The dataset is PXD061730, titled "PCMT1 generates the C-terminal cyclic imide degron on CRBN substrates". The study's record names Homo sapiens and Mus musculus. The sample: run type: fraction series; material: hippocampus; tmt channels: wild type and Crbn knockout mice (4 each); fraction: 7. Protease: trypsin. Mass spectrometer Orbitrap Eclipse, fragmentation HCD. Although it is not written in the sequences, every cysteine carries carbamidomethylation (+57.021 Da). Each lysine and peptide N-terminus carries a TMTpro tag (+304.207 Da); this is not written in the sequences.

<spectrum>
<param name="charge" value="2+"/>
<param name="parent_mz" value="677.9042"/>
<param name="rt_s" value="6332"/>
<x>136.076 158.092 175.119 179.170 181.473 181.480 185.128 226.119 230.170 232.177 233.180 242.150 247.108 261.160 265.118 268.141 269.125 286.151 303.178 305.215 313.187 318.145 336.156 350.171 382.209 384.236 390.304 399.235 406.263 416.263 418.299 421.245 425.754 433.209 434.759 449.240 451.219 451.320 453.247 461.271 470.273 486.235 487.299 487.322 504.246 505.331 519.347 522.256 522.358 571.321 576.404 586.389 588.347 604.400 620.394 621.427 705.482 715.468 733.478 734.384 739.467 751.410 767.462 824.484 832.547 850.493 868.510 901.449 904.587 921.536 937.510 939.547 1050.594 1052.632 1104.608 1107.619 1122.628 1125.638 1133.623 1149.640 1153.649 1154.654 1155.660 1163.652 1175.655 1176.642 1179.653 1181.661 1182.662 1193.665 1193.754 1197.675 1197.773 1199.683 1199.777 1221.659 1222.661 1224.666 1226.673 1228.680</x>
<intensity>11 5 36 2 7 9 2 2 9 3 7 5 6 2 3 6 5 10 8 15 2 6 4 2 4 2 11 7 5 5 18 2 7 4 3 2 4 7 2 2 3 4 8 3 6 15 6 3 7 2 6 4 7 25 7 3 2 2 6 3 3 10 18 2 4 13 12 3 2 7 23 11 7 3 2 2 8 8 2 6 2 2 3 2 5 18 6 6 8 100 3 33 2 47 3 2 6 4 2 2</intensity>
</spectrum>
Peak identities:
y1	175.119
b3	604.400
y8	937.510
b1	418.299
b4	767.462
cleaved tag	305.215
b2	505.331
b5	868.510
immonium Y	136.076
b6	939.547
a1	390.304
y2-NH3	286.151
y6	751.410
y2	303.178
y4	487.299
b6-H2O	921.536
y5	588.347
y3-NH3	399.235
internal YTA-H2O	318.145
a3	576.404
y3	416.263
y1-NH3	158.092
b3-H2O	586.389
internal YTA	336.156
internal SVYT	451.219
b7	1052.632
y6-NH3	734.384
b2-H2O	487.322
a4	739.467
y4-NH3	470.273
internal SVY	350.171
internal YTAL	449.240
y5-NH3	571.321
internal ALQ	313.187
Putative IDs: {"LSVYTALQR": "99%"}
Modifications: only the fixed ones | Molecular formula: C55[13C]7H104N14[15N]2O17 | Theoretical neutral mass: 1353.7941 Da | Backbone bonds with an ion: 8 of 8 | Taxon: Mus musculus | Observed mass: 1353.794 Da | Stretches of unproven order: none